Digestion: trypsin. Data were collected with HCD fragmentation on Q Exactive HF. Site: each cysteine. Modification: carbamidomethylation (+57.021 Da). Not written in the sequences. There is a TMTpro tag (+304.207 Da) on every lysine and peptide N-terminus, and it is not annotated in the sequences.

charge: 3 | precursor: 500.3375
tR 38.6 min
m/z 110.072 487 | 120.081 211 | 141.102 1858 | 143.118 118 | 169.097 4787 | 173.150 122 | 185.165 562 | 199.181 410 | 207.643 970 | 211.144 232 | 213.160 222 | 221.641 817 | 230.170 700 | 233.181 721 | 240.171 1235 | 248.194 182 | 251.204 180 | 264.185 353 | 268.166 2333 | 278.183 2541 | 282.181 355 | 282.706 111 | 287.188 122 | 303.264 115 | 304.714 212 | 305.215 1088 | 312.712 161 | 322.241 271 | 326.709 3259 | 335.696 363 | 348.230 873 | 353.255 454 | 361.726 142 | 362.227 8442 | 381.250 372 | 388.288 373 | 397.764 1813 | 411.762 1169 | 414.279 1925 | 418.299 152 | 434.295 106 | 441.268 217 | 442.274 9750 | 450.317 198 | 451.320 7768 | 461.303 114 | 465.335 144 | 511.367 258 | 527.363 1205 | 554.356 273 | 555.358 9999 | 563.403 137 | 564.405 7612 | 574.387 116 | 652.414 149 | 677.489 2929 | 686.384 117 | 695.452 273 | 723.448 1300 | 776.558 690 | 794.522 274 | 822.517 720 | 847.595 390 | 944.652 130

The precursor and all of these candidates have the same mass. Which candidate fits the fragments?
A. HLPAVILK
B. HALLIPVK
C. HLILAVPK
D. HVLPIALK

HLPAVILK, listed as A.

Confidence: 95%
Ion assignments:
  110.072 imm H
  141.102 int PA-CO
  169.097 int PA
  185.165 int VI-CO
  211.144 int LP
  213.160 int VI
  221.641 b1(2+)
  268.166 int PAV
  278.183 b2(2+)
  282.181 int LPA
  282.706 y2(2+)
  305.215 cleaved tag
  326.709 b3(2+)
  362.227 b4(2+)
  381.250 int LPAV
  411.762 b5(2+)
  414.279 a1
  434.295 y1-NH3
  442.274 b1
  451.320 y1
  527.363 a2
  555.358 b2
  564.405 y2
  652.414 b3
  677.489 y3
  695.452 a4
  723.448 b4
  776.558 y4
  794.522 a5
  822.517 b5
  847.595 y5
  944.652 y6